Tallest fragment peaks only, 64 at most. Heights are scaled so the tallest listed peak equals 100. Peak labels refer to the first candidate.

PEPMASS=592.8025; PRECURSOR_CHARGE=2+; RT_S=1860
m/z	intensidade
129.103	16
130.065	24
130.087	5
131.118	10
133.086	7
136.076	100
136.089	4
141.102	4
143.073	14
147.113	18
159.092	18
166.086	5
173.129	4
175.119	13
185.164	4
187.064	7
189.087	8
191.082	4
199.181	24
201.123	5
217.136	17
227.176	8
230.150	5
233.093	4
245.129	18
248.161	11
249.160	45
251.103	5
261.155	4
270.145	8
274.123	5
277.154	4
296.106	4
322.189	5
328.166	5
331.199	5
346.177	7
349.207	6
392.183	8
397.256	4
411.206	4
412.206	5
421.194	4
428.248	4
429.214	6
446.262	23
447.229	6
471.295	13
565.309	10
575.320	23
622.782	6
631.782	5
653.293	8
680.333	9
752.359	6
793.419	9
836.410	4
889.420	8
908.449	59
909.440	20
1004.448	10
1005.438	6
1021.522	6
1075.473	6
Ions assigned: {"136.076": "Imm-Y", "908.449": "y7", "249.160": "a2", "175.119": "y1", "565.309": "y4", "680.333": "y5", "793.419": "y6", "392.183": "b3", "1021.522": "y8", "277.154": "b2"}
Proposed sequence: YIDIDNLYR, almost certain
Formula: C54H81N13O17
Matched intensity: 36%
Cleavages seen: 6 of 8
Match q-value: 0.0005
Order taken from the database: N6-Y8

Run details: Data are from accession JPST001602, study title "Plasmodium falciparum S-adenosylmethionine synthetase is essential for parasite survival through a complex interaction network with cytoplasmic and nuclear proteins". Sample details: organism: Plasmodium falciparum; strain: NF54; extract: streptavidin pull-down of biotinylated proteins; method: nanoLC-MS/MS Orbitrap Exploris 480 DDA positive mode. The peptides result from digestion with trypsin. The technique used to fragment the peptides was HCD.